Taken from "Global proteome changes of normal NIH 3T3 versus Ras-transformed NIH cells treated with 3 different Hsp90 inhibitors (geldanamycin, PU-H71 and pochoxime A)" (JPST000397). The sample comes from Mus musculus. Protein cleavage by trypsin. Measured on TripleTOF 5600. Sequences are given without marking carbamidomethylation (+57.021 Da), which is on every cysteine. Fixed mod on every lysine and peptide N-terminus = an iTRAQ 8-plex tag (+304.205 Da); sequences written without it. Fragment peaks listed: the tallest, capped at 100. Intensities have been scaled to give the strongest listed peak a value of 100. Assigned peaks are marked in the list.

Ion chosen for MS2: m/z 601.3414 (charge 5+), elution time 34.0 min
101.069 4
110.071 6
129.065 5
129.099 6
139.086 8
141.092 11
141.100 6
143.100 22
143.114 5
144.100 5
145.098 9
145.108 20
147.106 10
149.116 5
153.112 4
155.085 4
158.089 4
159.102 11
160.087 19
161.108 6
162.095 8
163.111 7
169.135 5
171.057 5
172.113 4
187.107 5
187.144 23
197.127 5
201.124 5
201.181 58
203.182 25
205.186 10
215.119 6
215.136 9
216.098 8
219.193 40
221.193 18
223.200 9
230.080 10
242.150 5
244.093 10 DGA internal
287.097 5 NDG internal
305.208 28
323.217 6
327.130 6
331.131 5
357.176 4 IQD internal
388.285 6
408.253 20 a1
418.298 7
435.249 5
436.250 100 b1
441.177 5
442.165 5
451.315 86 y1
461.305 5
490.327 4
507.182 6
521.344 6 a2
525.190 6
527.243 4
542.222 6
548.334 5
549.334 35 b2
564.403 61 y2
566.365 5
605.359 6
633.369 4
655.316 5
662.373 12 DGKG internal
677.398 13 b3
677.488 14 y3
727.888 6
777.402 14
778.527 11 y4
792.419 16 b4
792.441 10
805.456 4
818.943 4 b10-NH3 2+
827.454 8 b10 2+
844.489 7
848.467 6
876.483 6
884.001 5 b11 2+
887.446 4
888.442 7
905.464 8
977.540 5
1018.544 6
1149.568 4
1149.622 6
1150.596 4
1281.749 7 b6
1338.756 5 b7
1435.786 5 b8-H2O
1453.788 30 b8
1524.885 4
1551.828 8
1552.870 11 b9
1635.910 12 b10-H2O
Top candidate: MIQDGKGDVTITNDGATILK (prob. 0.99)
Error: -6.0 ppm | Explained intensity: 42% | Cleavages seen: 14 of 19 | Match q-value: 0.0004 | Protein: T-complex protein 1 subunit delta (Cct4, P80315) | Location: 60-79 | Protein's organism: Mus musculus | Measured neutral mass: 3001.671 Da